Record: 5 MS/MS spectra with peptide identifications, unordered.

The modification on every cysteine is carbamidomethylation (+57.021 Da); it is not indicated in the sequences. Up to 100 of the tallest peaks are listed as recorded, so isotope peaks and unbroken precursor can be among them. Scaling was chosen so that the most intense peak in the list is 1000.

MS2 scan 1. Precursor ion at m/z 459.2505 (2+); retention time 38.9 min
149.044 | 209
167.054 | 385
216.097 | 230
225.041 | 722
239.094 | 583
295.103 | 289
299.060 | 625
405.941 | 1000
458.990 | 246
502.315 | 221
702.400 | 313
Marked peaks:
502.315,y4
702.400,y6
216.097,b2
Peptide candidates: {"TNEALEIK": "90%"}
Monoisotopic mass: 916.4866 Da
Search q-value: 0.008

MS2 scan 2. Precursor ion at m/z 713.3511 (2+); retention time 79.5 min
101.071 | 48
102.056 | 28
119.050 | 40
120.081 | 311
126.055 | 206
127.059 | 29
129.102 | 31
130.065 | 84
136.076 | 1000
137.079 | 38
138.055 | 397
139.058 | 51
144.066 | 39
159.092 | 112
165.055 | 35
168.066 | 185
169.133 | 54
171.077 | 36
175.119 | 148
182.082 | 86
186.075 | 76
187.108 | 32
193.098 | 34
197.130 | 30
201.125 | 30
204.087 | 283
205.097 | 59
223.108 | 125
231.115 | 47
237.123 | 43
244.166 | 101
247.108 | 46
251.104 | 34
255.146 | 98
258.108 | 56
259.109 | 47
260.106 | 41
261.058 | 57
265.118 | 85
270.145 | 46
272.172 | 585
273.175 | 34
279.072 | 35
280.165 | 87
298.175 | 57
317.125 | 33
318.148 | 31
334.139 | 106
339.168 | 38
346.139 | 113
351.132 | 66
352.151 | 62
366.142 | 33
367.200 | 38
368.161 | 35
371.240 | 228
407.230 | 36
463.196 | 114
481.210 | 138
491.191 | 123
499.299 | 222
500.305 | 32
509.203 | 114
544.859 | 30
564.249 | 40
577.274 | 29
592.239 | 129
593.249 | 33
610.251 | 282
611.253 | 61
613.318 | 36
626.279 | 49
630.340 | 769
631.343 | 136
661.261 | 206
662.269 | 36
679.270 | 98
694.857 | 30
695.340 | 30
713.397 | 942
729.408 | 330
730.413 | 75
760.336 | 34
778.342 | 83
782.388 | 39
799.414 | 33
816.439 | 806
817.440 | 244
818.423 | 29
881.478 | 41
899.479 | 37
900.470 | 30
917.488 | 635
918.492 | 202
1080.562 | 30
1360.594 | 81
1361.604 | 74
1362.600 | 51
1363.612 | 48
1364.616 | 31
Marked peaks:
175.119,y1
272.172,y2
371.240,y3
499.299,y4
630.340,y5
729.408,y6
816.439,y7
917.488,y8
346.139,b3
509.203,b4
610.251,b5
255.146,y2-NH3
613.318,y5-NH3
799.414,y7-NH3
899.479,y8-H2O
491.191,b4-H2O
592.239,b5-H2O
679.270,b6-H2O
778.342,b7-H2O
231.115,a2
318.148,a3
481.210,a4
169.133,internal VP-CO
187.108,internal SV
197.130,internal VP
223.108,internal SY-CO
237.123,internal YT-CO
247.108,internal YT-H2O
251.104,internal SY
260.106,internal MQ
265.118,internal YT
334.139,internal SYT-H2O
352.151,internal SYT
101.071,imm(Q)
120.081,imm(F)
136.076,imm(Y)
137.079,imm(Y)+i
273.175,y2+i
500.305,y4+i
611.253,b5+i
631.343,y5+i
730.413,y6+i
817.440,y7+i
918.492,y8+i
Peptide candidates: {"[Gln->pyro-Glu]-QFSYTSVMQVPR": "90%"}
Monoisotopic mass: 1424.6758 Da
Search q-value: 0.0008

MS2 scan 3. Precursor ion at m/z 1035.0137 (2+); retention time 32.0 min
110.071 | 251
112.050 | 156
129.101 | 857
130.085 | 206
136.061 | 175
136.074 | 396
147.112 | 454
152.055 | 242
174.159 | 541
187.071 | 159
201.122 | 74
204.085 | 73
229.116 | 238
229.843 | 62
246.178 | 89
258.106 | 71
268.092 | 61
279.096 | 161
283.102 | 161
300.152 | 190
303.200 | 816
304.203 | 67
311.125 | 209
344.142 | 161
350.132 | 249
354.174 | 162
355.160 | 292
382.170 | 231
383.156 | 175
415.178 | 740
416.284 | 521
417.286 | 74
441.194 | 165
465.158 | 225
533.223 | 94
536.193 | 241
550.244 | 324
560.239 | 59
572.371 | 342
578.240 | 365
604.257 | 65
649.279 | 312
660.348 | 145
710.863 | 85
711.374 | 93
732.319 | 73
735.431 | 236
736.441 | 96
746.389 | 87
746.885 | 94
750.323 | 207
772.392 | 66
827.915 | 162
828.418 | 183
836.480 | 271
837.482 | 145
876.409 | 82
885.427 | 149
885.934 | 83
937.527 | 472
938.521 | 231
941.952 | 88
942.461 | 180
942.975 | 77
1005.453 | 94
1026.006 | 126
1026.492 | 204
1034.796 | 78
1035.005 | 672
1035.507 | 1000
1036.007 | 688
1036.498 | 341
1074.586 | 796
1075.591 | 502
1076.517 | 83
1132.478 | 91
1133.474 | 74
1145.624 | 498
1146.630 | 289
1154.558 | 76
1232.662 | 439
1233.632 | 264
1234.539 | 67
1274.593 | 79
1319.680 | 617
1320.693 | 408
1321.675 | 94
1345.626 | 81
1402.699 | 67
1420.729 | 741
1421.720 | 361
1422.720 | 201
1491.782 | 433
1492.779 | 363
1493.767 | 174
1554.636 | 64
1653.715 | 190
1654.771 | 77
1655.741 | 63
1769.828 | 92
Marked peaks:
147.112,y1
246.178,y2
303.200,y3
416.284,y4
572.371,y6
735.431,y7
836.480,y8
937.527,y9
1074.586,y10
1145.624,y11
1232.662,y12
1319.680,y13
660.348,y13^2
1420.729,y14
710.863,y14^2
1491.782,y15
746.389,y15^2
827.915,y16^2
885.427,y17^2
187.071,b2
300.152,b3
415.178,b4
578.240,b5
649.279,b6
750.323,b7
1132.478,b11
1554.636,b15
1653.715,b16
129.101,y1-H2O
130.085,y1-NH3
560.239,b5-H2O
732.319,b7-H2O
550.244,a5
1026.006,p-H2O^2
1026.492,p-NH3^2
1035.005,p^2
201.122,internal DI-CO
229.116,internal DI
279.096,internal DY
344.142,internal DID
350.132,internal DYA
110.071,imm(H)
136.074,imm(Y)
304.203,y3+i
417.286,y4+i
736.441,y7+i
746.885,y15^2+i
828.418,y16^2+i
837.482,y8+i
885.934,y17^2+i
1035.507,p^2+i
1036.007,p^2+2i
1075.591,y10+i
1133.474,b11+i
1146.630,y11+i
1320.693,y13+i
1421.720,y14+i
1422.720,y14+2i
1492.779,y15+i
Peptide candidates: {"ADIDYATSSAHTTYGVIGVK": "99%"}
Monoisotopic mass: 2068.0113 Da
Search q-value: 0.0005

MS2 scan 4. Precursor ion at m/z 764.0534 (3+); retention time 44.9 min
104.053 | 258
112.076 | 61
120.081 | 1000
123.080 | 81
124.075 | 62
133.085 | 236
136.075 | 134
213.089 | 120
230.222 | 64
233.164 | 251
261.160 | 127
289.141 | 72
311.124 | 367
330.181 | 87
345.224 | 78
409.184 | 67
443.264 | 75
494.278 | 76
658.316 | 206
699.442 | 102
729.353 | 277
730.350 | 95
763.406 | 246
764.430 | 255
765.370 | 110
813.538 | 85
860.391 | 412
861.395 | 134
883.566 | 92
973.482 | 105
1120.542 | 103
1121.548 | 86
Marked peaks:
658.316,y5
729.353,y6
860.391,y7
973.482,y8
1120.542,y9
261.160,b2
233.164,a2
104.053,imm(M)
120.081,imm(F)
136.075,imm(Y)
730.350,y6+i
861.395,y7+i
1121.548,y9+i
Peptide candidates: {"FIGGFIFLSGMFLMAYNAYK": "90%"}
Monoisotopic mass: 2289.1366 Da
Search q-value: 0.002

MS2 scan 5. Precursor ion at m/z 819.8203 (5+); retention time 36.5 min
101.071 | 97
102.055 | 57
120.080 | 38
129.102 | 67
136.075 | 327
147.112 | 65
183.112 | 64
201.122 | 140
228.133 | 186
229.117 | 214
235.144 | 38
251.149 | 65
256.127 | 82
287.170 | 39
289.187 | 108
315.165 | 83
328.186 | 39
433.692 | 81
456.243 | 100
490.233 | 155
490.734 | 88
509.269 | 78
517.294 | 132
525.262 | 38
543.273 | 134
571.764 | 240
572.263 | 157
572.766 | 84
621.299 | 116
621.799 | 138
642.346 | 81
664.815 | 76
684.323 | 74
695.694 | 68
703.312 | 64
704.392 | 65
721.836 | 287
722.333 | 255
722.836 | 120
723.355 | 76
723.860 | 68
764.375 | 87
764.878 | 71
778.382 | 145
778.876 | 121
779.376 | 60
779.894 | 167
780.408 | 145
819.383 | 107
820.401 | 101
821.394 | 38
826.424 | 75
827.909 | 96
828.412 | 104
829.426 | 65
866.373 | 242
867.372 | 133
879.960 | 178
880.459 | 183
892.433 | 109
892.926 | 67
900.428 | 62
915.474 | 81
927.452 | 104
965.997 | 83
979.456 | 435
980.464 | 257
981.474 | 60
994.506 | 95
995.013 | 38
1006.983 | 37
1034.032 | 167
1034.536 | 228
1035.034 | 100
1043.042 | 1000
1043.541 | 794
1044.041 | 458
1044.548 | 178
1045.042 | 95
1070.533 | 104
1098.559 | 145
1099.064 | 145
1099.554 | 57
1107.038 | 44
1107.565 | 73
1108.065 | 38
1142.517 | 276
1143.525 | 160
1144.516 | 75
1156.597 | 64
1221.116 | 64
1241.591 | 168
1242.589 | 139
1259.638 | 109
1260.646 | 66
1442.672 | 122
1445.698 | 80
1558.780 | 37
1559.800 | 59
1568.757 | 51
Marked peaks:
147.112,y1
289.187,y3
517.294,y5
1259.638,y12
1445.698,y14
723.355,y14^2
1558.780,y15
779.894,y15^2
829.426,y16^2
879.960,y17^2
915.474,y18^2
965.997,y19^2
994.506,y20^2
1043.042,y21^2
695.694,y21^3
1156.597,y23^2
1221.116,y24^2
251.149,b2
703.312,b6
866.373,b7
433.692,b7^2
979.456,b8
490.233,b8^2
1142.517,b9
571.764,b9^2
1241.591,b10
621.299,b10^2
664.815,b11^2
1442.672,b13
721.836,b13^2
778.382,b14^2
827.909,b15^2
892.433,b16^2
129.102,y1-H2O
201.122,y2-NH3
1070.533,y10-NH3
1034.032,y21-H2O^2
1098.559,y22-NH3^2
684.323,b12-H2O^2
228.133,internal VQ
229.117,internal VE
256.127,internal PGT
315.165,internal SGGI
328.186,internal VEV
456.243,internal VEVQ
101.071,imm(Q)
102.055,imm(E)
136.075,imm(Y)
490.734,b8^2+i
572.263,b9^2+i
572.766,b9^2+2i
621.799,b10^2+i
722.333,b13^2+i
722.836,b13^2+2i
723.860,y14^2+i
828.412,b15^2+i
867.372,b7+i
880.459,y17^2+i
980.464,b8+i
981.474,b8+2i
995.013,y20^2+i
1034.536,y21-H2O^2+i
1035.034,y21-H2O^2+2i
1043.541,y21^2+i
1044.041,y21^2+2i
1044.548,y21^2+3i
1099.064,y22-NH3^2+i
1143.525,b9+i
1242.589,b10+i
1260.646,y12+i
Peptide candidates: {"LHGHEEYIYVSGGIVEVQPGTATVLADTAIRGEDLDAAK": "99%"}
Monoisotopic mass: 4094.0597 Da
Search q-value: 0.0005

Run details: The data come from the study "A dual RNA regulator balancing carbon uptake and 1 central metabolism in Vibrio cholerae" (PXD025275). Sampled organism(s): Vibrio cholerae O1 biovar El Tor str. N16961. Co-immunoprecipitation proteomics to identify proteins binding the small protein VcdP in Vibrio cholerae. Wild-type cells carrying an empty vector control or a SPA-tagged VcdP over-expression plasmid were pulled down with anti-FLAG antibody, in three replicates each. Anti-FLAG co-immunoprecipitation from mid-log LB cultures; SP3 cleanup, reduction, alkylation, trypsin digestion; nanoLC on Acclaim PepMap C18 (50 cm) coupled to Q Exactive Plus; Proteome Discoverer SequestHT search. Recorded for this sample: material: cell lysate immunoprecipitate; genotype: wild type with SPA-tagged vcdP over-expression plasmid; treatment: anti-FLAG pull-down; medium: LB; time: mid-log phase. The proteins had been digested by trypsin. Spectra were acquired by HCD fragmentation; the instrument was Q Exactive Plus.